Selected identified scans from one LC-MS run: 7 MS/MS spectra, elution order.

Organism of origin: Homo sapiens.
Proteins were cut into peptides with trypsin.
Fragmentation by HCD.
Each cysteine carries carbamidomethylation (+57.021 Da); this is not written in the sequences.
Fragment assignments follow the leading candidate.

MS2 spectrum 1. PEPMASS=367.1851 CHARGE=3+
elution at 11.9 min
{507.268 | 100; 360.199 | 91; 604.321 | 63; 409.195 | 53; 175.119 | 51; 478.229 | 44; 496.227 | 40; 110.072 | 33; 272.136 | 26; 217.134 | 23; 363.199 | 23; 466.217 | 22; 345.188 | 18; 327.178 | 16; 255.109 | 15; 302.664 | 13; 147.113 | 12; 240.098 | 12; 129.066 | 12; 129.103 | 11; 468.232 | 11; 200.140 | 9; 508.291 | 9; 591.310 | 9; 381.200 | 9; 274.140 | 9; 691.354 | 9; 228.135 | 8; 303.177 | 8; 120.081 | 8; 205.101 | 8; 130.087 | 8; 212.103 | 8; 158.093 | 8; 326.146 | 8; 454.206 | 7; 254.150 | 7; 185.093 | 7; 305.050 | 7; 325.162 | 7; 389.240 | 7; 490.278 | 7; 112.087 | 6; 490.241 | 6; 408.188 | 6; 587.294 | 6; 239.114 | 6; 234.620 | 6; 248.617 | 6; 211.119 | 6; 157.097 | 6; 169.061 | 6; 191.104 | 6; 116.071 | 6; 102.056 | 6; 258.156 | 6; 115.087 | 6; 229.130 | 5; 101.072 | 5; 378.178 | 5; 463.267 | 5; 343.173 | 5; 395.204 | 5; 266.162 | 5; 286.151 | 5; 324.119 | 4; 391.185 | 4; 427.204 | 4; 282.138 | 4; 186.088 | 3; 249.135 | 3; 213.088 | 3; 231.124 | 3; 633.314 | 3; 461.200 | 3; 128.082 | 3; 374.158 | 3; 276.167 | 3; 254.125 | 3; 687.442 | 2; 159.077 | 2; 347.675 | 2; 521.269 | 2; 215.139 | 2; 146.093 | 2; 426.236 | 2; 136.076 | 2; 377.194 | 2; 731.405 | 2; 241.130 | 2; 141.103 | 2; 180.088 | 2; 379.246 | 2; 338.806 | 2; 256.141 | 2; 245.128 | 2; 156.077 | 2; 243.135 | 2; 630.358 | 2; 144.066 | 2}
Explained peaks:
175.12	y(1)
303.18	y(2)
360.20	y(3)
507.27	y(4)
604.32	y(5)
302.66	y(5)²⁺
691.35	y(6)
231.12	y(6)³⁺
272.14	b(2)
409.20	b(3)
205.10	b(3)²⁺
496.23	b(4)
248.62	b(4)²⁺
158.09	y(1)-NH3
286.15	y(2)-NH3
343.17	y(3)-NH3
490.24	y(4)-NH3
587.29	y(5)-NH3
254.13	b(2)-H2O
255.11	b(2)-NH3
391.19	b(3)-H2O
381.20	a(3)
468.23	a(4)
157.10	int. SP-CO
185.09	int. SP
186.09	int. GQ
217.13	int. PF-CO
245.13	int. PF
101.07	immonium Q
110.07	immonium H
112.09	immonium R-NH3
120.08	immonium F
Sequence: DRHSPFGQR (0.99)
Mods: none | Precursor mass error: +1.4 ppm | Share of listed intensity explained: 59% | Bonds covered: 7 of 8 | Residues whose order the peaks leave open: D1-R2

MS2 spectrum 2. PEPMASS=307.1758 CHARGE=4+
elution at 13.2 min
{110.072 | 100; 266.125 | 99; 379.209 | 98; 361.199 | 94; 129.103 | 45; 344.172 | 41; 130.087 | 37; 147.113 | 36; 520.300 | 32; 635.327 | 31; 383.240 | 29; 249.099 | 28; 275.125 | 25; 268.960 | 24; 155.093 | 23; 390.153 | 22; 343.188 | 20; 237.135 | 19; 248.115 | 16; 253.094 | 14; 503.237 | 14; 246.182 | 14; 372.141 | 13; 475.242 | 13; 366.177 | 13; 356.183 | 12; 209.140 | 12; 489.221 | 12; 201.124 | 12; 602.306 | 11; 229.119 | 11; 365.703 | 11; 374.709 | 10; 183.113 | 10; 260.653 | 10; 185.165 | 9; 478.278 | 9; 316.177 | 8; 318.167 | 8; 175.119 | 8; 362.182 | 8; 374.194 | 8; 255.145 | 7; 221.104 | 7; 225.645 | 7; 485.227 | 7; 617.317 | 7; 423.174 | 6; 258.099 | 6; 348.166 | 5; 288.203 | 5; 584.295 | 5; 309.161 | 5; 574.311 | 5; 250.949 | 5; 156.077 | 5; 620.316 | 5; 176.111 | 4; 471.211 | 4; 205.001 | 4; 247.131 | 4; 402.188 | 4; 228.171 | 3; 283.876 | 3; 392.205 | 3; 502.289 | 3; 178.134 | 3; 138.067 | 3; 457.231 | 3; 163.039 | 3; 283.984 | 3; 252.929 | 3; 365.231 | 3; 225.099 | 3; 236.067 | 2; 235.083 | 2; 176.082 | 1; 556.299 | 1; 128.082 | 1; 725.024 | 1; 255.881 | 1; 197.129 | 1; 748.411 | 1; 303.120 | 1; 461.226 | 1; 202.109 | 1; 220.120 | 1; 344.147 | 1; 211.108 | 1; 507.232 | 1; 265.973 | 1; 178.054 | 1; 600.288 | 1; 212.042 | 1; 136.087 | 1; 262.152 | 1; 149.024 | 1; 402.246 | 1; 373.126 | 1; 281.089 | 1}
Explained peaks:
147.11	y(1)
246.18	y(2)
383.24	y(3)
520.30	y(4)
260.65	y(4)²⁺
635.33	y(5)
318.17	y(5)²⁺
748.41	y(6)
374.71	y(6)²⁺
266.13	b(2)
379.21	b(3)
478.28	b(4)
129.10	y(1)-H2O
130.09	y(1)-NH3
228.17	y(2)-H2O
365.23	y(3)-H2O
502.29	y(4)-H2O
617.32	y(5)-H2O
309.16	y(5)-H2O²⁺
365.70	y(6)-H2O²⁺
248.12	b(2)-H2O
249.10	b(2)-NH3
361.20	b(3)-H2O
362.18	b(3)-NH3
201.12	int. LD-CO
209.14	int. HV-CO
225.10	int. DH-CO
229.12	int. LD
237.14	int. HV
247.13	int. HH-CO
253.09	int. DH
275.13	int. HH
366.18	int. LDH
374.19	int. HHV
390.15	int. DHH
489.22	int. DHHV
503.24	int. LDHH
110.07	immonium H
Sequence: HQLVLDHHVK (0.99)
Mods: none | Precursor mass error: +1.1 ppm | Share of listed intensity explained: 73% | Bonds covered: 8 of 9 | Residues whose order the peaks leave open: H1-Q2

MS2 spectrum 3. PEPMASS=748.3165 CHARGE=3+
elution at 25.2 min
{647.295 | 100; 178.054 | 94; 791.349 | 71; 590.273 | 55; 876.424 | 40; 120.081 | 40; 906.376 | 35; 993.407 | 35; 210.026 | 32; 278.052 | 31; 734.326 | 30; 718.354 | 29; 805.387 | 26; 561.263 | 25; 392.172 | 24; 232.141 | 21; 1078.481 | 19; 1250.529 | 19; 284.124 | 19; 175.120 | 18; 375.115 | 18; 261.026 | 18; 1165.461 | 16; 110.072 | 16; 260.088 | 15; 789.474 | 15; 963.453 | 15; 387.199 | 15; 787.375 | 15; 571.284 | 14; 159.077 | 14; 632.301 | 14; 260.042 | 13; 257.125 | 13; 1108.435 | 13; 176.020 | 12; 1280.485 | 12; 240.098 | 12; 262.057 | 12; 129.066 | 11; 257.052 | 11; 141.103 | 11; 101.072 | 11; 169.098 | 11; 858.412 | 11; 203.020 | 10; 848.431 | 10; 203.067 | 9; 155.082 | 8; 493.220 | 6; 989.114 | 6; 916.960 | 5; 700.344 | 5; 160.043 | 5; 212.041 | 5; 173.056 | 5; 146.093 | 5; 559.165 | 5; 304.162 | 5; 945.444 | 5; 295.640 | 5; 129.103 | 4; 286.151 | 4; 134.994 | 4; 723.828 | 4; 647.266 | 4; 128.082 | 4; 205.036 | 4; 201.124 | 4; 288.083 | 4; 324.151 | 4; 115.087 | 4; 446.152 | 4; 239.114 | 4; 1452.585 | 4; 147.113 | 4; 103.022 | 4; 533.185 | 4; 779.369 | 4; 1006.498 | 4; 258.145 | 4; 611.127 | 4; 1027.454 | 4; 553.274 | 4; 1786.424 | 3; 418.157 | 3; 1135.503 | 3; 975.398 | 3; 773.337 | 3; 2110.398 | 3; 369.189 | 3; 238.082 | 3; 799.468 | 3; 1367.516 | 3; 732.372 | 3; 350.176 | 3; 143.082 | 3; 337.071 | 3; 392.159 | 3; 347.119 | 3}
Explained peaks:
175.12	y(1)
232.14	y(2)
392.17	y(3)
493.22	y(4)
590.27	y(5)
295.64	y(5)²⁺
647.30	y(6)
324.15	y(6)²⁺
734.33	y(7)
791.35	y(8)
906.38	y(9)
993.41	y(10)
1108.44	y(11)
1165.46	y(12)
1280.49	y(13)
1367.52	y(14)
286.15	b(2)
387.20	b(3)
571.28	b(5)
718.35	b(6)
805.39	b(7)
876.42	b(8)
963.45	b(9)
1078.48	b(10)
1135.50	b(11)
1250.53	b(12)
1452.59	b(14)
773.34	y(8)-H2O
975.40	y(10)-H2O
369.19	b(3)-H2O
553.27	b(5)-H2O
700.34	b(6)-H2O
787.38	b(7)-H2O
858.41	b(8)-H2O
945.44	b(9)-H2O
848.43	a(8)
155.08	int. GP
159.08	int. SA
173.06	int. DG
203.07	int. SD
260.09	int. SDG
288.08	int. DGD
347.12	int. SDGS
375.12	int. SDGD
120.08	immonium F
Sequence: ERTPSFSASDGDSDGSGPTCGR (0.99)
Mods: only the fixed ones | Precursor mass error: +3.7 ppm | Share of listed intensity explained: 61% | Bonds covered: 19 of 21 | Residues whose order the peaks leave open: E1-R2, P4-S5

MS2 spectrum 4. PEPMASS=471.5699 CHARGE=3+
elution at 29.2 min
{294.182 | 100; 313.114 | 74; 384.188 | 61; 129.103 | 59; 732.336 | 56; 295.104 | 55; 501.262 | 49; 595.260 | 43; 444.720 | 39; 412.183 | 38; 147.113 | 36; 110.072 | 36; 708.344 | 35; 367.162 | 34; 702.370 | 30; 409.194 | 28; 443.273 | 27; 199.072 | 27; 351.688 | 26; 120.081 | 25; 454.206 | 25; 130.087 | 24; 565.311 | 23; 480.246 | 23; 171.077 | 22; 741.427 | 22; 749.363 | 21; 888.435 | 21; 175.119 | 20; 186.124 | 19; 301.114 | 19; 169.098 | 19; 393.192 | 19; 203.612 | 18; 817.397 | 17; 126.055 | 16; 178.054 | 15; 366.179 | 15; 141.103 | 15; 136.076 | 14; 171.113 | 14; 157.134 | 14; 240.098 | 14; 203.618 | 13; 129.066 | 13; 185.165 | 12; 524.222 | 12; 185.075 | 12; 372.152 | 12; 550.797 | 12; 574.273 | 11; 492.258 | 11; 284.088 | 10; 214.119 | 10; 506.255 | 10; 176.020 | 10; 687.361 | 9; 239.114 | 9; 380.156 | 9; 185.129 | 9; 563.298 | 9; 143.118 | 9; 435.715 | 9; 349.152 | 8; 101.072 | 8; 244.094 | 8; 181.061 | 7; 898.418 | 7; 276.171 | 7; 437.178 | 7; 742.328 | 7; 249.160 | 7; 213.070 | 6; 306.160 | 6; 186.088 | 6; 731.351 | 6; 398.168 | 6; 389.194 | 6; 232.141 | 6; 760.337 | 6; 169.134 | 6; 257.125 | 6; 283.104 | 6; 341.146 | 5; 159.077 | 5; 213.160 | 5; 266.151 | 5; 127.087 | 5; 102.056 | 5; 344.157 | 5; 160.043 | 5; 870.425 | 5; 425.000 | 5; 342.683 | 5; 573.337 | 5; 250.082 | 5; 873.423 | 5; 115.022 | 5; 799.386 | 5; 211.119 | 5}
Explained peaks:
147.11	y(1)
294.18	y(2)
565.31	y(4)
702.37	y(5)
351.69	y(5)²⁺
817.40	y(6)
888.44	y(7)
444.72	y(7)²⁺
501.26	y(8)²⁺
550.80	y(9)²⁺
199.07	b(2)
313.11	b(3)
412.18	b(4)
129.10	y(1)-H2O
130.09	y(1)-NH3
276.17	y(2)-H2O
342.68	y(5)-H2O²⁺
799.39	y(6)-H2O
870.43	y(7)-H2O
435.72	y(7)-H2O²⁺
492.26	y(8)-H2O²⁺
181.06	b(2)-H2O
295.10	b(3)-H2O
171.08	a(2)
384.19	a(4)
157.13	int. IA-CO
185.13	int. IA
185.17	int. VI-CO
186.12	int. NV-CO
213.16	int. VI
214.12	int. NV
409.19	int. DHR
524.22	int. DHRD
101.07	immonium Q
110.07	immonium H
120.08	immonium F
Sequence: (pyro)-QSNVIADHRDFK (0.99)
Mods: cyclisation to pyroglutamate on the N-terminus | Precursor mass error: +2.4 ppm | Share of listed intensity explained: 54% | Bonds covered: 9 of 11 | Residues whose order the peaks leave open: Q1-S2, R9-D10

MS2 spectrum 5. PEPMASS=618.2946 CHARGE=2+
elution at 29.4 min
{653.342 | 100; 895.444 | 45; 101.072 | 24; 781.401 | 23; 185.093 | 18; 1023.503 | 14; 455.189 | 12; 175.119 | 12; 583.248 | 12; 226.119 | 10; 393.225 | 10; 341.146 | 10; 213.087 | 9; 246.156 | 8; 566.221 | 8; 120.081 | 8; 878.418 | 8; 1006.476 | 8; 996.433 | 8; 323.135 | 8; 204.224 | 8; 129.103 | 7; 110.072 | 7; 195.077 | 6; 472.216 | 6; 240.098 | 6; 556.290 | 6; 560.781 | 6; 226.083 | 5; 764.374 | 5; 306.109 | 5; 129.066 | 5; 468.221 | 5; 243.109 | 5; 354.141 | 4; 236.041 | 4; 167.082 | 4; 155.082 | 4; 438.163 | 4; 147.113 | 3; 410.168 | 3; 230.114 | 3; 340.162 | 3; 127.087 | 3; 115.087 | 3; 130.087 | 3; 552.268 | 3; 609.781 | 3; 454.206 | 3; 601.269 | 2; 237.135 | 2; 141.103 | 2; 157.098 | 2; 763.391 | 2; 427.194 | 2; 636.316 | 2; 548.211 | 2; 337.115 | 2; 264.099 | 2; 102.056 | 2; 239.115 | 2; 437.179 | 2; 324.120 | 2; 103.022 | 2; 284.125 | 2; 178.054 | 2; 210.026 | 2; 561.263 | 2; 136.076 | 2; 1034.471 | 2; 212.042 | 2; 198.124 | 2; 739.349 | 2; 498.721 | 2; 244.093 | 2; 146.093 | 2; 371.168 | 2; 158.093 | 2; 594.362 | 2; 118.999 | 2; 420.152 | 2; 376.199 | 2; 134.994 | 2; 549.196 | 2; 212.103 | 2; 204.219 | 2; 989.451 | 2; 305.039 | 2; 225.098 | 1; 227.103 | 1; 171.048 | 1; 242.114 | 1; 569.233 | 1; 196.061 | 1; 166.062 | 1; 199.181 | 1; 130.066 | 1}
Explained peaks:
175.12	y(1)
246.16	y(2)
393.23	y(3)
556.29	y(4)
653.34	y(5)
781.40	y(6)
895.44	y(7)
1023.50	y(8)
560.78	y(9)²⁺
213.09	b(2)
341.15	b(3)
455.19	b(4)
583.25	b(5)
158.09	y(1)-NH3
376.20	y(3)-NH3
636.32	y(5)-NH3
764.37	y(6)-NH3
878.42	y(7)-NH3
1006.48	y(8)-NH3
552.27	y(9)-NH3²⁺
195.08	b(2)-H2O
323.14	b(3)-H2O
324.12	b(3)-NH3
437.18	b(4)-H2O
438.16	b(4)-NH3
566.22	b(5)-NH3
185.09	a(2)
427.19	a(4)
609.78	parent-NH3²⁺
198.12	int. PQ-CO
226.12	int. PQ
243.11	int. QN
340.16	int. PQN
371.17	int. QNQ
468.22	int. PQNQ
101.07	immonium Q
120.08	immonium F
136.08	immonium Y
Sequence: DPQNQPYFAR (0.99)
Mods: none | Precursor mass error: +1.3 ppm | Share of listed intensity explained: 71% | Bonds covered: 9 of 9 | Residues whose order the peaks leave open: none

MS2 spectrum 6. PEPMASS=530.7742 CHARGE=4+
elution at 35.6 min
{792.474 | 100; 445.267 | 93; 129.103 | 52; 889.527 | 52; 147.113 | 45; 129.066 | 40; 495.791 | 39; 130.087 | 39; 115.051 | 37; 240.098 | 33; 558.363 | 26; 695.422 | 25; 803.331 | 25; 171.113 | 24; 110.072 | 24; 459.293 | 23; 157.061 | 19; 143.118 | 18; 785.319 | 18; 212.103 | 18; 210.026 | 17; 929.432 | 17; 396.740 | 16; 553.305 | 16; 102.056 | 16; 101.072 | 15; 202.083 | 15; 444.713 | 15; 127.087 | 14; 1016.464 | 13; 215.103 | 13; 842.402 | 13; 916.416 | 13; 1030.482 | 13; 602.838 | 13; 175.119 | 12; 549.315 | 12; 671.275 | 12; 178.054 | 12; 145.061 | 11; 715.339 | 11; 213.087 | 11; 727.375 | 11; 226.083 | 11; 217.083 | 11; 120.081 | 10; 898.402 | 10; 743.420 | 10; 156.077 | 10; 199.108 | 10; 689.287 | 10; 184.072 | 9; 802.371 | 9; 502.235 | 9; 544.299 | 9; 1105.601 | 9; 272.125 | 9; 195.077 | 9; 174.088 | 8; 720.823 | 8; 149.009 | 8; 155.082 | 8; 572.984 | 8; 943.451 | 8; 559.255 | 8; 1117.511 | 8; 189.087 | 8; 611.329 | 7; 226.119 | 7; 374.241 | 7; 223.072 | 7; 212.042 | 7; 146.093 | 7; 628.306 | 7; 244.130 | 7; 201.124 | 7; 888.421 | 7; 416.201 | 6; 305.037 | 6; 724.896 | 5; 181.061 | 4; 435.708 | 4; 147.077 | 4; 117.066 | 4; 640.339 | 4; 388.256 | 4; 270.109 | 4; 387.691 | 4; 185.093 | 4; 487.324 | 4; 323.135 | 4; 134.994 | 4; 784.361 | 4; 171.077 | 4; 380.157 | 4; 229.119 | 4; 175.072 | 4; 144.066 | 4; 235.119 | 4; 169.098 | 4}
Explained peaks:
147.11	y(1)
388.26	y(4)
459.29	y(5)
558.36	y(6)
695.42	y(7)
792.47	y(8)
396.74	y(8)²⁺
889.53	y(9)
445.27	y(9)²⁺
495.79	y(10)²⁺
1105.60	y(11)
553.31	y(11)²⁺
602.84	y(12)²⁺
572.98	y(16)³⁺
611.33	y(17)³⁺
640.34	y(18)³⁺
115.05	b(2)
202.08	b(3)
803.33	b(8)
916.42	b(9)
129.10	y(1)-H2O
130.09	y(1)-NH3
544.30	y(11)-H2O²⁺
184.07	b(3)-H2O
785.32	b(8)-H2O
898.40	b(9)-H2O
174.09	a(3)
888.42	a(9)
117.07	int. GS-CO
129.07	int. AG
143.12	int. VA-CO
145.06	int. GS
147.08	int. SS-CO
157.06	int. SS-H2O
171.11	int. VA
175.07	int. SS
189.09	int. DT-CO
199.11	int. TP
215.10	int. VD
217.08	int. DT
235.12	int. PH
101.07	immonium Q
110.07	immonium H
Sequence: GGSSDDRQIVDTPPHVAAGLK (0.99)
Mods: none | Precursor mass error: +0.9 ppm | Share of listed intensity explained: 64% | Bonds covered: 15 of 20 | Residues whose order the peaks leave open: D6-Q8, A18-L20

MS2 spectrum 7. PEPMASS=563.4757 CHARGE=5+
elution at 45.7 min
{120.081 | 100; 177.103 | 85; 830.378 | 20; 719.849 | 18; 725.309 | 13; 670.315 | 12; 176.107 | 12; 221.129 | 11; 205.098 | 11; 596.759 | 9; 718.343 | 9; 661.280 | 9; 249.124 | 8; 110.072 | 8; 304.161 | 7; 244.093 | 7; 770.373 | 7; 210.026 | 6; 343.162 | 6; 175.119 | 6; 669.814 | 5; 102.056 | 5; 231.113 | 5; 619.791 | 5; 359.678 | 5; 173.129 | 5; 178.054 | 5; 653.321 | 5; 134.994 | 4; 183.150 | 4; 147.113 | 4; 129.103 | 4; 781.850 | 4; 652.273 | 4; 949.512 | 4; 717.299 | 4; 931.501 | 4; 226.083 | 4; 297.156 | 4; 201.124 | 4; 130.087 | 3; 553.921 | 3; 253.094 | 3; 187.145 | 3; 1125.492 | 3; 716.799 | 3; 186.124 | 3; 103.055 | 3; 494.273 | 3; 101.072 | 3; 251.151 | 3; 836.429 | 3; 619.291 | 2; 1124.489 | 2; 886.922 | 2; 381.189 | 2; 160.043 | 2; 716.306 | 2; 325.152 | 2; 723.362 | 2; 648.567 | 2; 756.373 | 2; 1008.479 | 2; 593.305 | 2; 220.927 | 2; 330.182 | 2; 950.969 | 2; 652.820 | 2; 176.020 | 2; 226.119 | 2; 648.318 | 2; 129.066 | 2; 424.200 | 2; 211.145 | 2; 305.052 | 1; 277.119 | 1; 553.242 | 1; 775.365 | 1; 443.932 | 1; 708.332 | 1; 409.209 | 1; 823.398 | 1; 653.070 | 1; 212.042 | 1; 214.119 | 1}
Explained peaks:
175.12	y(1)
304.16	y(2)
718.34	y(5)
359.68	y(5)²⁺
424.20	y(6)²⁺
553.24	y(8)²⁺
596.76	y(9)²⁺
661.28	y(10)²⁺
725.31	y(11)²⁺
781.85	y(12)²⁺
830.38	y(13)²⁺
553.92	y(13)³⁺
886.92	y(14)²⁺
950.97	y(15)²⁺
1008.48	y(16)²⁺
205.10	b(2)
652.27	y(10)-H2O²⁺
716.31	y(11)-H2O²⁺
716.80	y(11)-NH3²⁺
177.10	a(2)
183.15	int. LP-CO
186.12	int. NV-CO
211.15	int. LP
214.12	int. NV
226.08	int. EN-H2O
244.09	int. EN
249.12	int. FE-CO
251.15	int. IH
253.09	int. HD
277.12	int. FE
325.15	int. ENV-H2O
343.16	int. ENV
381.19	int. HDK
494.27	int. IHDK
101.07	immonium Q
102.06	immonium E
110.07	immonium H
120.08	immonium F
717.30	y(11)-NH3²⁺ 13C
Sequence: GFENVIHDKLPLQESEEEEREER isolated at M+1 (0.90)
Mods: none | Share of listed intensity explained: 68% | Bonds covered: 14 of 22 | Residues whose order the peaks leave open: G1-F2, E3-H7, E19-E21